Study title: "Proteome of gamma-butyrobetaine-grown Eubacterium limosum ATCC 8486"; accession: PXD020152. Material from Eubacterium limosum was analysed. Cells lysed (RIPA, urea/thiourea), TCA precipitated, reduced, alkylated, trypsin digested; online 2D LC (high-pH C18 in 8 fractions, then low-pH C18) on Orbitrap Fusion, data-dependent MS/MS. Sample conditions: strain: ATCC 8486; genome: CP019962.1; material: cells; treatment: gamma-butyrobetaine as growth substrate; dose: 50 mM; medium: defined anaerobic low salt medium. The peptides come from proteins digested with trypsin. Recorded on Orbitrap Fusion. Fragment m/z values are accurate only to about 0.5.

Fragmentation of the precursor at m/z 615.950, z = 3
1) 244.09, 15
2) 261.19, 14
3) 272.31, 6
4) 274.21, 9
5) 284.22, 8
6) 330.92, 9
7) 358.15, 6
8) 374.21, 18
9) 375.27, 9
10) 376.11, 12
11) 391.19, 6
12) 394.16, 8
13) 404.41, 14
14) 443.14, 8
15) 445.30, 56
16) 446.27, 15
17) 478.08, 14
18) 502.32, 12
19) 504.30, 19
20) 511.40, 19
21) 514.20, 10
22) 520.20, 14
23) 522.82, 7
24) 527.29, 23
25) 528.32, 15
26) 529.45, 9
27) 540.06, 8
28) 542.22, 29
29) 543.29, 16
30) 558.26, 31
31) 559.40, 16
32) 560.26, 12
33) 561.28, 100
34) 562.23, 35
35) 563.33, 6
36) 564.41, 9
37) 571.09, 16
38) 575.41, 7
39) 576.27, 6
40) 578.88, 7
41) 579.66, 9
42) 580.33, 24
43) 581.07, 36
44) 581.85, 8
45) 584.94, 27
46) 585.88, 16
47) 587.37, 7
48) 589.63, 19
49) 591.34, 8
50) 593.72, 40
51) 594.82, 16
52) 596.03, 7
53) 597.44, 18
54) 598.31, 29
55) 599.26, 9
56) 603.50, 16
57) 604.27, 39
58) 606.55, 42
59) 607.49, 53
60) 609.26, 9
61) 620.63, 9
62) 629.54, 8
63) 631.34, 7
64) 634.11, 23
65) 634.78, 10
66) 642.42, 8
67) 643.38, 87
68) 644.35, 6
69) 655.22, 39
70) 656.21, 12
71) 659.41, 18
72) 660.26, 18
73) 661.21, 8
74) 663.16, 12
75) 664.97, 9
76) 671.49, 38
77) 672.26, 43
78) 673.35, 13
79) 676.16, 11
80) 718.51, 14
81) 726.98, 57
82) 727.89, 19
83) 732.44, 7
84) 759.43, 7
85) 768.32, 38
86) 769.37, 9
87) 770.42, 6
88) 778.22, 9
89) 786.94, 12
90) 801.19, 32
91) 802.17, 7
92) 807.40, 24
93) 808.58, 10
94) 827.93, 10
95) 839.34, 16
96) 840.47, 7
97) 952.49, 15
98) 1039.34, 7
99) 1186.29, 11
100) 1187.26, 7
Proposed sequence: ETYPANDTM(+15.99)FVGETVR, probability 0.99
Formula: C79H120N20O29S
Calculated mass: 1844.8251 Da
Explained intensity: 24%
Bonds covered: 8 of 15
Stretches of unproven order: E1-Y3, P4-N6, D7-T8, E13-T14, V15-R16
Explained peaks:
561.28,y5
726.98,y13^2
672.26,b12^2
593.72,b10^2
807.40,y7
504.30,y4
660.26,y6
478.08,y8^2
520.20,b9^2
404.41,y7^2
376.11,b3-18
786.94,b14^2
676.16,b6
274.21,y2
330.92,y6^2
661.21,y6 isotope
394.16,b3
1039.34,b9
358.15,y3-17